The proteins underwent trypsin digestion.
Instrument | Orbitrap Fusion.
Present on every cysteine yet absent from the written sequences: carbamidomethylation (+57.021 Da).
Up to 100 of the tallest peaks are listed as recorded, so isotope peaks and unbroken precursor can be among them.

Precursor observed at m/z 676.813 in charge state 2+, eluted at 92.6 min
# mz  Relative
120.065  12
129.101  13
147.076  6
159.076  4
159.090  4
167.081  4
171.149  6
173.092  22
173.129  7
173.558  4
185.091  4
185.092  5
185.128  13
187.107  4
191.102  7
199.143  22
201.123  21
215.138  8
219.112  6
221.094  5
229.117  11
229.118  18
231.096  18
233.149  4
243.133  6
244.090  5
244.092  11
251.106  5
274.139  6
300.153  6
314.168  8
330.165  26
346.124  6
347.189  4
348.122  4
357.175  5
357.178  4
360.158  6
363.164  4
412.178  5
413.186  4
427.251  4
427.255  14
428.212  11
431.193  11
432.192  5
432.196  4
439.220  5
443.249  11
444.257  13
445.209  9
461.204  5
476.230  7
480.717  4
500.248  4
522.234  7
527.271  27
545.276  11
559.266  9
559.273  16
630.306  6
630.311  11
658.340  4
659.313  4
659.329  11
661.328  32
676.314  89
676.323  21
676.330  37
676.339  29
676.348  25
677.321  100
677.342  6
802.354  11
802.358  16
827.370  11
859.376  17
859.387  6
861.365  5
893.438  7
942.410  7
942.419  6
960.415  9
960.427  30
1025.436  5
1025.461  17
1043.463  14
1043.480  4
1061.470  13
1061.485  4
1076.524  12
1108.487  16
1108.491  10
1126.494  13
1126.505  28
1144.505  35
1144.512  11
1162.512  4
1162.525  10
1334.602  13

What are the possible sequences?
KTDDVAGDGTTTAT
Confidence: firm
Competing matches: none found

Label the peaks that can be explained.
mz,ion
120.065,y1
173.092,y2-H2O
191.102,y2
244.092,int. AGD
274.139,y3-H2O
476.230,y5-H2O
480.717,b10²⁺
522.234,b11-H2O²⁺
559.273,b5
630.311,b6
802.358,b8
859.376,b9
942.419,b10-H2O
960.427,b10
1043.463,b11-H2O
1061.470,b11
1144.512,b12-H2O
1162.525,b12

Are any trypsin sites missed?
Yes, 1: after K1.

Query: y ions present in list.
y1 and y2.